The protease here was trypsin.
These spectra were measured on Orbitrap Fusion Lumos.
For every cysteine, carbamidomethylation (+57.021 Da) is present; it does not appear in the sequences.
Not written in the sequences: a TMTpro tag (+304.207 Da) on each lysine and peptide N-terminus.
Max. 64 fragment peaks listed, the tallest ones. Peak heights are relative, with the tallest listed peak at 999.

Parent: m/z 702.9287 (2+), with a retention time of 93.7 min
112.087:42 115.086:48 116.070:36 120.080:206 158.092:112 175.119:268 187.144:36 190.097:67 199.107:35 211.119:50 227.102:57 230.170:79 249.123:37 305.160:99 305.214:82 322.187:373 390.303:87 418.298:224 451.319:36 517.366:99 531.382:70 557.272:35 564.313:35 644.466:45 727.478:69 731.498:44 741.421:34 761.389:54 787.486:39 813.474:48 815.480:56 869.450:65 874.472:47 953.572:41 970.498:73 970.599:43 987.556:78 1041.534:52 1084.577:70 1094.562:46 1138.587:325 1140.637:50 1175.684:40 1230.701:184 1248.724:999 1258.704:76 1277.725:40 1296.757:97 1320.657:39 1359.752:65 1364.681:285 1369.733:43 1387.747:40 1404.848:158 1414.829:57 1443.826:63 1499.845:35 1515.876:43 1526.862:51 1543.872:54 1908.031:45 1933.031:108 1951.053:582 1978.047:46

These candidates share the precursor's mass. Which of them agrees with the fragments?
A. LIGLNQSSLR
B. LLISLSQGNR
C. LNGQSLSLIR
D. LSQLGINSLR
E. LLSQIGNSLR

Chosen: B (LLISLSQGNR). Matches (b and y ions) = 5 for A, 8 for B, 3 for C, 3 for D and 5 for E.

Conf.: very high, 99%
Fragment matches: 112.09 immonium R-NH3, 158.09 y1-NH3, 175.12 y1, 305.21 cleaved tag, 390.30 a1, 418.30 b1, 531.38 b2, 644.47 b3, 731.50 b4, 761.39 y7, 874.47 y8, 987.56 y9, 1404.85 precursor
Likely also present: LVARPEPATGFTLEFR (3+, m/z 703.40): 322.19 y2, 517.37 b2, 564.31 y4, 869.45 y7, 970.50 y8, 970.60 b6, 1041.53 y9, 1138.59 y10, 1296.76 b10, 1364.68 y12, 1443.83 b11